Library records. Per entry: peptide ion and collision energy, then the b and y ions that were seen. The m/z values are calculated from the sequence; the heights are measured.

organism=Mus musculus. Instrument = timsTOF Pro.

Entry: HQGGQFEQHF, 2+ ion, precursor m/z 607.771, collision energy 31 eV
303.145 570 y2
380.168 373 b4
431.204 504 y3
508.226 635 b5
560.246 383 y4
655.295 644 b6
707.315 504 y5
784.337 878 b7
892.395 448 y7
912.396 999 b8
949.416 541 y8
1077.475 205 y9

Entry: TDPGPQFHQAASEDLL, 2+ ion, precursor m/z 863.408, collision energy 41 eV
360.213 561 y3
489.255 629 y4
576.288 954 y5
596.267 404 b6
647.325 999 y6
718.362 449 y7
743.336 662 b7
846.420 101 y8
880.395 505 b8
983.479 696 y9
1008.453 247 b9

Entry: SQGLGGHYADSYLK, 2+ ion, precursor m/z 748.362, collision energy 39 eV
386.203 935 b4
423.260 312 y3
443.225 623 b5
500.246 660 b6
510.292 596 y4
625.319 220 y5
637.305 486 b7
696.356 623 y6
800.369 339 b8
859.420 999 y7
871.406 92 b9
986.433 733 b10
996.479 559 y8
1053.500 578 y9
1073.465 101 b11

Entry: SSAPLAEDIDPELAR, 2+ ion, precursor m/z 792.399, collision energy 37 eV
343.161 426 b4
456.245 608 b5
527.282 408 b6
585.336 999 y5
656.325 547 b7
700.362 339 y6
813.446 339 y7
884.436 174 b9
928.473 747 y8
999.463 165 b10
1057.516 78 y9

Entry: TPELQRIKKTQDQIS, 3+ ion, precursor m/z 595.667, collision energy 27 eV
419.743 666 b7++
441.234 999 b4
662.391 549 b11++
729.425 459 y12++
783.934 531 b13++
793.947 711 y13++
819.421 504 y7
840.476 702 b14++
842.473 765 y14++

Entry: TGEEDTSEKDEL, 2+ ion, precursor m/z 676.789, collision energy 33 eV
376.171 396 y3
417.162 697 b4
504.266 738 y4
532.189 463 b5
633.236 282 b6
633.309 335 y5
720.268 349 b7
720.341 744 y6
821.389 999 y7
849.311 329 b8
936.416 798 y8
977.406 402 b9
1065.458 697 y9
1092.433 60 b10

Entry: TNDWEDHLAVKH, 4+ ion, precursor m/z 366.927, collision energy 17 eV
331.125 314 b3
352.714 702 y6++
410.227 619 y7++
454.277 429 y4
474.749 999 y8++
567.361 363 y5
567.788 726 y9++
625.302 454 y10++

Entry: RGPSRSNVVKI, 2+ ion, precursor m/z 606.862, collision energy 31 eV
359.265 446 y3
554.316 959 b5
572.377 851 y5
659.409 999 y6
755.391 554 b7
953.528 985 b9
999.595 432 y9
1056.616 729 y10

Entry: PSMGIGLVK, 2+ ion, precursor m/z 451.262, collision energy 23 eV
373.154 286 b4
416.287 513 y4
543.260 353 b6
586.392 60 y6
656.344 180 b7
717.433 286 y7
755.412 386 b8
804.465 999 y8

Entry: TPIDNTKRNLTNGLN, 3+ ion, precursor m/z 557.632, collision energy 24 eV
312.192 479 b3
427.219 613 b4
518.257 227 y5
520.778 554 b9++
680.352 420 y12++
684.865 604 b12++
713.376 999 b13++
736.894 176 y13++
769.918 747 b14++
770.404 705 b7
785.421 495 y14++

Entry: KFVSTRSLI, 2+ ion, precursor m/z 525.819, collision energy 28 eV
375.239 206 b3
488.319 65 y4
563.319 113 b5
589.367 119 y5
676.399 586 y6
719.420 80 b6
775.467 999 y7
806.452 99 b7
919.536 29 b8
922.536 618 y8

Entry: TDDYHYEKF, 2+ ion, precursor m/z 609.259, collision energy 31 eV
332.109 550 b3
423.224 683 y3
586.287 999 y4
632.231 520 b5
723.346 398 y5
795.294 449 b6
886.409 785 y6
924.337 714 b7
1001.436 387 y7
1052.432 367 b8